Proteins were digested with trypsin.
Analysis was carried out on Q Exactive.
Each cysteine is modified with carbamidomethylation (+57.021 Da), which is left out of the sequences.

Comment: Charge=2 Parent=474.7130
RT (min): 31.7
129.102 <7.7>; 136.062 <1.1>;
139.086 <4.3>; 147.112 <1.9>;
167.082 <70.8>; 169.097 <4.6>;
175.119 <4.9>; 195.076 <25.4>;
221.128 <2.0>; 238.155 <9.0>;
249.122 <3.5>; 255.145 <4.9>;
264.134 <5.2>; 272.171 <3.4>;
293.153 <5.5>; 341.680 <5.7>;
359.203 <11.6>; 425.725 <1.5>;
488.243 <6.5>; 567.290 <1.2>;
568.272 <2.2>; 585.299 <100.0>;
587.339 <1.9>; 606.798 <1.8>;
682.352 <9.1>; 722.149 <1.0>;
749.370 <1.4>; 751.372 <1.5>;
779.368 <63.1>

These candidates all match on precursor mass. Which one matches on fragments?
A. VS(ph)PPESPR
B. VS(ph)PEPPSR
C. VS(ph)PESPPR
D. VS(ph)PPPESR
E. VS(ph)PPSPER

Which one? A, VS(ph)PPESPR. How many b and y ions does each candidate match? 8 for A, 6 for B, 6 for C, 6 for D and 6 for E.

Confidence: 0.99
Peak identities:
y5: 585.299
y3: 359.203
y6: 682.352
y4: 488.243
y6^2: 341.680
y5^2: 293.153
y2-NH3: 255.145
y1: 175.119
b2-H3PO4: 169.097
y2: 272.171
y5-NH3: 568.272
p-H3PO4^2: 425.725
y7-H3PO4: 751.372
y5-H2O: 567.290